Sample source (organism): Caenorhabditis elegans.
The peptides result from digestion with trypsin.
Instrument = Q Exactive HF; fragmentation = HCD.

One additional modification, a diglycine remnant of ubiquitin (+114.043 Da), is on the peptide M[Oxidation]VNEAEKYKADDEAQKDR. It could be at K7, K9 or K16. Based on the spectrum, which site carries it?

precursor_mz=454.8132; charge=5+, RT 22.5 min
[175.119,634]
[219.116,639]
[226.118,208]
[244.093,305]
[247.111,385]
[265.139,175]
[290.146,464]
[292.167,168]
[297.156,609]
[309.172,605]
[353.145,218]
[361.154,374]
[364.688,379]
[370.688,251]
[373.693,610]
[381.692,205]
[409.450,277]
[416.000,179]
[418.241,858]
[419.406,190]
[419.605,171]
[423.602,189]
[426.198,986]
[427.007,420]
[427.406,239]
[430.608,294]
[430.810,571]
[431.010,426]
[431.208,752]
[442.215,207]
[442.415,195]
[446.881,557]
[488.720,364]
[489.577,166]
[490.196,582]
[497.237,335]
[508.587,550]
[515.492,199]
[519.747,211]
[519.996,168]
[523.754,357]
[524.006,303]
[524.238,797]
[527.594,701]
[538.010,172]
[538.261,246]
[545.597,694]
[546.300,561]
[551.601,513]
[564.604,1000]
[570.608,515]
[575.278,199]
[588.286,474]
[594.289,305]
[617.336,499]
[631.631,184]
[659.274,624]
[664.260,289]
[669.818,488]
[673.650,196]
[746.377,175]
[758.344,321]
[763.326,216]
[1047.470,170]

site: K7 | peptide: M[Oxidation]VNEAEK[GG]YKADDEAQKDR. The modification must be on K7, not on K9, to fit y11+++ at 446.881, y10++ at 588.286 and y11++ at 669.818. When tested against y3 at 418.241, y7++ at 431.208 and y9++ at 524.238, the placement at K7 holds and the placement at K16 does not.

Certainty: confident
Fragment assignments: {"y1": 175.119, "a2": 219.116, "internal NE": 244.093, "b2": 247.111, "y4-NH3++": 265.139, "y2": 290.146, "internal YK": 292.167, "b3-CH4SO": 297.156, "y5++": 309.172, "b3": 361.154, "y6-H2O++": 364.688, "y6++": 373.693, "y3": 418.241, "b4-CH4SO": 426.198, "y7++": 431.208, "y11+++": 446.881, "y8++": 488.720, "b4": 490.196, "b5-CH4SO": 497.237, "y9++": 524.238, "y12+++": 527.594, "y4": 546.300, "y13+++": 570.608, "y10++": 588.286, "y14+++": 594.289, "y5": 617.336, "y11++": 669.818, "y6": 746.377, "y9": 1047.470}